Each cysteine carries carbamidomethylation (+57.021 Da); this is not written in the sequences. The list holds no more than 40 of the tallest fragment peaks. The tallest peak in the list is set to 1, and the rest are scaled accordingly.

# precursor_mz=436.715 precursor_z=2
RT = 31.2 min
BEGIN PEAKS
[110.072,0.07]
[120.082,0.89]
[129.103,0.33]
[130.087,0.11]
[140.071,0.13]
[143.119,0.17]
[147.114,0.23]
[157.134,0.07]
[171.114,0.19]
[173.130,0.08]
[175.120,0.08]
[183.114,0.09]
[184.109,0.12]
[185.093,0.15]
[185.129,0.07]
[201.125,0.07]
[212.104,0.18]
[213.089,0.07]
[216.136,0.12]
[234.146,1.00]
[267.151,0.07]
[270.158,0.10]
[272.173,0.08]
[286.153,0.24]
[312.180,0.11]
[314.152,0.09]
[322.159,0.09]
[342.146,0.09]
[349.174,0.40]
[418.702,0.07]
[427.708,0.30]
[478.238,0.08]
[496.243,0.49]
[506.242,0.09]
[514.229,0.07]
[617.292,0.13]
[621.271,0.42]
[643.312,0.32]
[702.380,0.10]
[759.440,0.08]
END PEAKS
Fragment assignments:
- 147.114: y1 +K
- 234.146: y2 +S
- 349.174: y3 +D
- 496.243: y4 +F
- 643.312: y5 +F
- 322.159: y5 2+
- 129.103: y1-H2O
- 130.087: y1-NH3
- 216.136: y2-H2O
- 212.104: b2-H2O
- 213.089: b2-NH3
- 506.242: b4-H2O
- 621.271: b5-H2O
- 427.708: p-H2O 2+
- 120.082: Imm-F
Interpretation: QTFFDSK (confident, 99%)
Mods: none | Molecular formula: C40H57N9O13 | Intensity explained: 66% | Cleavages seen: 5 of 6 | From protein: Dual specificity tyrosine-phosphorylation-regulated kinase 4 (DYRK4, Q9NR20) | Neutral mass: 871.415 Da

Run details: This one is from Homo sapiens. Digest: trypsin. Acquired with HCD fragmentation.